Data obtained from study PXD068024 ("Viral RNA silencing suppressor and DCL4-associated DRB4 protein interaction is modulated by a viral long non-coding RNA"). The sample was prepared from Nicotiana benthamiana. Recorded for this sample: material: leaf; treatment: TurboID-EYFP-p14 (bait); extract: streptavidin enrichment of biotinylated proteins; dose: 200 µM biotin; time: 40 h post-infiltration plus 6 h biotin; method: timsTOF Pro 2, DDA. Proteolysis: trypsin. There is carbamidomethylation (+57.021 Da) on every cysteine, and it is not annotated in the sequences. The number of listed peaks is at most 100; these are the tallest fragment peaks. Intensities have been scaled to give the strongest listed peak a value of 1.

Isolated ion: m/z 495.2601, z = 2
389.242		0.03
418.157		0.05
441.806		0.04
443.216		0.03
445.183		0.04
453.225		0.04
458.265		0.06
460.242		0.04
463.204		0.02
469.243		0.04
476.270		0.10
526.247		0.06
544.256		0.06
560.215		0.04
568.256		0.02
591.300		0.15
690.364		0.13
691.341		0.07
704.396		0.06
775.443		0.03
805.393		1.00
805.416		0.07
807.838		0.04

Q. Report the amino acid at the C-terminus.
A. Lysine, symbol K.

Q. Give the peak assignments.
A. y3 = 389.24, int. IDVD = 443.22, y4-H2O = 458.27, y4 = 476.27, y5 = 591.30, y6 = 690.36, y7 = 805.39

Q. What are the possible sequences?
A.
* AIDVDSLEK (prob. 99%)

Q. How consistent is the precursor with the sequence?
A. Calc. m/z 495.2611, error -2.1 ppm.

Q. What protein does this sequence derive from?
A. Signal recognition particle subunit SRP72 (LOC104220265, A0A1U7W553, Nicotiana sylvestris), residues 530 to 538 (shared; other genes: 1).

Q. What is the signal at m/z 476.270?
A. The peak at m/z 476.270 is y4: the last 4 residues (SLEK), charge 1+.